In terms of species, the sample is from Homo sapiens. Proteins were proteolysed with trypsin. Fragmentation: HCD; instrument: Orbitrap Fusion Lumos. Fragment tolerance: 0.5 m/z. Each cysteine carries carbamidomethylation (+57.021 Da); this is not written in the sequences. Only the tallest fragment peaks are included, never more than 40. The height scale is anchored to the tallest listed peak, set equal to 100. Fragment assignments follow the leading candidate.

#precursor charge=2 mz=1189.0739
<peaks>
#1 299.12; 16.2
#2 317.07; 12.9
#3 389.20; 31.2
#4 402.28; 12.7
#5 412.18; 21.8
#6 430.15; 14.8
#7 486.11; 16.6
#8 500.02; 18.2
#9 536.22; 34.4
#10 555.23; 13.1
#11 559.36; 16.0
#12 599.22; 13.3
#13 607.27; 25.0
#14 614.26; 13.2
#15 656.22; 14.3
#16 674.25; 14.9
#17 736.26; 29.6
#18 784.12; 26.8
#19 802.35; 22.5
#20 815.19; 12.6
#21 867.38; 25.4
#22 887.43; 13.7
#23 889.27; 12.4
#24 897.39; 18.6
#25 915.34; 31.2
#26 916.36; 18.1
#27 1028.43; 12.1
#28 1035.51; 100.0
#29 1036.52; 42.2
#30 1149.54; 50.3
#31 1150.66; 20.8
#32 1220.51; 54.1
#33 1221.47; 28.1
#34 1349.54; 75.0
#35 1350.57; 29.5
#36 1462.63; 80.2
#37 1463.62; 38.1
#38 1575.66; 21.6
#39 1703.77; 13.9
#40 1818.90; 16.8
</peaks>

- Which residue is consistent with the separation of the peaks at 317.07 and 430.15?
  Peak-to-peak difference 113.08; matches leucine or isoleucine (L/I), residue mass 113.08.

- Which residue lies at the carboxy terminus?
  The residue is lysine (K).

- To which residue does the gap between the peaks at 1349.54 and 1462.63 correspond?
  Taking the difference yields 113.09, in agreement with leucine or isoleucine (L/I), residue mass 113.08.

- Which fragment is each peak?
  y4 (389.20); y5 +F (536.22); y6 +A (607.27); y7 +E (736.26); y8 +M (867.38); y10 +PA (1035.51); y11 +N (1149.54); y12 +A (1220.51); y13 +E (1349.54); y14 +I (1462.63); y15 +I (1575.66); y16 +Q (1703.77); y17 +D (1818.90); b4 (317.07); b5 +L (430.15); b6 +E (559.36); b7 +D (674.25); b8 +Q (802.35); b9 +I (915.34); b10 +I (1028.43); b4-H2O (299.12); b5-H2O (412.18); b7-H2O (656.22); b9-H2O (897.39); a5 (402.28); a9 (887.43); b9 isotope (916.36); y10 isotope (1036.52); y11 isotope (1150.66); y12 isotope (1221.47); y13 isotope (1350.57); y14 isotope (1463.62)

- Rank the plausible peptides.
  1. TGGTLEDQIIEANPAMEAFGNAK	0.99

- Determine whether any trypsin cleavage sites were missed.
  Zero.